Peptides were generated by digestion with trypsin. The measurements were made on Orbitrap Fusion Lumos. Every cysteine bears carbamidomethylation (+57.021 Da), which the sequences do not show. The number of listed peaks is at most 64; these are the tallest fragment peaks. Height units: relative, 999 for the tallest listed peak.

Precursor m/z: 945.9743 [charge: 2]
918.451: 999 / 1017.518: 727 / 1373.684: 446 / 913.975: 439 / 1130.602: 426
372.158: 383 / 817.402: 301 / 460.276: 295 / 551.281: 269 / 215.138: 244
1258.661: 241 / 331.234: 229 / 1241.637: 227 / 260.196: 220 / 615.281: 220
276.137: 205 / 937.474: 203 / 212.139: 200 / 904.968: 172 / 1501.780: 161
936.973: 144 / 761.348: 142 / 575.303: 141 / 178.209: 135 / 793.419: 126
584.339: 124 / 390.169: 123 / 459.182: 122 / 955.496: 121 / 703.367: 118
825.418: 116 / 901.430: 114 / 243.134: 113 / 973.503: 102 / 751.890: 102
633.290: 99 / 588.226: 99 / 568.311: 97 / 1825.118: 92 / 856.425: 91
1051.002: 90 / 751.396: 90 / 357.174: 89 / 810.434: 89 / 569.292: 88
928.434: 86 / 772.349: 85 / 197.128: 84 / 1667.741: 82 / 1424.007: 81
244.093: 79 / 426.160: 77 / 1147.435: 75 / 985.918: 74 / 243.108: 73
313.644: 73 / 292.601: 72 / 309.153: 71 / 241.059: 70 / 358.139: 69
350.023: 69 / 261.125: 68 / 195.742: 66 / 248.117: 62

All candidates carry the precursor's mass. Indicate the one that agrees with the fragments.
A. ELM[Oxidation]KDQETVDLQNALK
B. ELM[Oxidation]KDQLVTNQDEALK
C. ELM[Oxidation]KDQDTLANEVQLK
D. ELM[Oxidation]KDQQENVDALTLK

ELM[Oxidation]KDQLVTNQDEALK, labeled B. Matched b and y ions stand at 11 for A, 18 for B, 10 for C and 10 for D.

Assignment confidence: 99%
Matched peaks: 215.138: a2, 243.108: int NQ, 243.134: b2, 244.093: int DQ, 260.196: y2, 261.125: int LM[Oxidation], 276.137: int M[Oxidation]K, 331.234: y3, 357.174: int DQL, 372.158: b3-H2O, 390.169: b3, 459.182: int TNQD, 460.276: y4, 569.292: b5-CH4SO, 575.303: y5, 615.281: b5-H2O, 633.290: b5, 703.367: y6, 751.396: y13^2, 761.348: b6, 772.349: b13-NH3^2, 810.434: b7-CH4SO, 817.402: y7, 856.425: b7-H2O, 901.430: y8-NH3, 913.975: parent-CH4SO^2, 918.451: y8, 936.973: parent-H2O^2, 937.474: parent-H2O^2 13C, 955.496: b8-H2O, 973.503: b8, 1017.518: y9, 1130.602: y10, 1241.637: y11-NH3, 1258.661: y11, 1373.684: y12, 1501.780: y13